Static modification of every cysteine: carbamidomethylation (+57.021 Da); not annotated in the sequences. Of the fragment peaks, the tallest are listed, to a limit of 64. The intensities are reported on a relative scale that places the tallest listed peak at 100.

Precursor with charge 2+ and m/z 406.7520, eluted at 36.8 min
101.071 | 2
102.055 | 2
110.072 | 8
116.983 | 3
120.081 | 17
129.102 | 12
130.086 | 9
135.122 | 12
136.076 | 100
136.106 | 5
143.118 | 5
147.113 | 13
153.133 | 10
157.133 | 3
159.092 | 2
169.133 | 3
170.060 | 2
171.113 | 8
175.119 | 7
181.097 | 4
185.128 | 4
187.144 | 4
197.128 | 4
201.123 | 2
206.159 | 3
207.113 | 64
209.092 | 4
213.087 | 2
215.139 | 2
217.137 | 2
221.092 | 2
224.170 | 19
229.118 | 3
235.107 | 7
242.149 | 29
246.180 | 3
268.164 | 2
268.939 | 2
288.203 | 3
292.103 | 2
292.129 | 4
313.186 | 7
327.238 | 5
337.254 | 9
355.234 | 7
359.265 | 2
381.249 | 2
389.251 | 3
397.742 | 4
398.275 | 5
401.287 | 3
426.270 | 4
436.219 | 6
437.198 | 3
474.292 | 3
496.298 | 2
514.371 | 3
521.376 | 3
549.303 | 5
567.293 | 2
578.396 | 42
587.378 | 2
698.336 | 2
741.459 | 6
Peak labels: y1 = 153.13; y2 = 224.17; y3 = 337.25; y5 = 521.38; y6 = 578.40; y7 = 741.46; b2 = 235.11; b3 = 292.13; y1-H2O = 135.12; y1-NH3 = 136.11; y2-H2O = 206.16; a2 = 207.11; parent-H2O++ = 397.74; GL-CO internal = 143.12; LA-CO internal = 157.13; GL internal = 171.11; LA internal = 185.13; YG internal = 221.09; GLA internal = 242.15; GLAL internal = 355.23; immonium Y = 136.08
Interpretation: AYGLALAK[+6.0201]
Reliability: almost certain, 99%
Other contenders: none close
Modifications: a heavy SILAC label on K8; Chemical formula: C32[13C]6H63N9O10; Calculated monoisotopic mass: 811.4899 Da; Bond coverage: 6 of 7; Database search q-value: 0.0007; Order not fixed by the main ion series: L4-A5

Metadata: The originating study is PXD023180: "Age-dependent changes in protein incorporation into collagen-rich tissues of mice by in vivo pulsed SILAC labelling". The sample was taken from Mus musculus. Recorded for this sample: treatment: pulsed SILAC heavy lysine diet. The proteins were cleaved with trypsin. MS/MS fragmentation: HCD.